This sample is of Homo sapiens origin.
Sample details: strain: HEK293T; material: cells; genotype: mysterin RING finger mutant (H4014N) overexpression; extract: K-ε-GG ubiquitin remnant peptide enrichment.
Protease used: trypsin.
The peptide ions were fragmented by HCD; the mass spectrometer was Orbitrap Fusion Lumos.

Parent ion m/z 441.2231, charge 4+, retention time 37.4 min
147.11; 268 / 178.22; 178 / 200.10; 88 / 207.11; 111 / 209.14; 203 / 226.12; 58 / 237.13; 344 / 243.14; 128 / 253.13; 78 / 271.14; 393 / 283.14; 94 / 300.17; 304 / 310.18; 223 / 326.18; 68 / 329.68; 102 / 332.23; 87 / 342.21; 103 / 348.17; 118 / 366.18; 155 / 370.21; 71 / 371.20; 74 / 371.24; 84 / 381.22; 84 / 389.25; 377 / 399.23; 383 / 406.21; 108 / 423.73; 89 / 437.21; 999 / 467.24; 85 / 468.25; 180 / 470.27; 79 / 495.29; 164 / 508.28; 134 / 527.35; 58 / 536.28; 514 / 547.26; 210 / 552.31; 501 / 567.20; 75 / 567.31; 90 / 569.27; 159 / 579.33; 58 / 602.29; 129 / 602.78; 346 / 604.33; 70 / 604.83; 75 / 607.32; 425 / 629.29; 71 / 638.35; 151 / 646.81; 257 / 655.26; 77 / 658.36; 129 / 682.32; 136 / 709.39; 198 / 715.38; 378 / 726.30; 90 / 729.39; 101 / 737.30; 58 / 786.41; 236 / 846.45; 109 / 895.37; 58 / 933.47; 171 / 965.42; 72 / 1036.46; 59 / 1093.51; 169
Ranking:
1. GK[+114.0429]VAAQC[+57.0215]SHAAVSAYK (prob. 99%)
Elemental formula: C74H120N24O24S
Intensity explained: 39%
Cleavages seen: 13 of 15
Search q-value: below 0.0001
From protein: Peptidyl-tRNA hydrolase 2, mitochondrial (PTRH2, Q9Y3E5)
Protein's organism: Homo sapiens
Annotation: y_1 147.11 | y_2 310.18 | y_3 381.22 | y_4 468.25 | y_5 567.31 | y_6 638.35 | y_7 709.39 | y_8 846.45 | y_8++ 423.73 | y_9 933.47 | y_9++ 467.24 | y_10 1093.51 | y_10++ 547.26 | y_12++ 646.81 | y_13++ 682.32 | b_2 300.17 | b_3 399.23 | b_4 470.27 | y_11-H2O++ 602.29 | y_11-NH3++ 602.78 | b_2-NH3 283.14 | b_6-H2O++ 326.18 | b_9-NH3 1036.46 | a_3 371.24 | internal-AAQ 271.14 | internal-VAAQ 370.21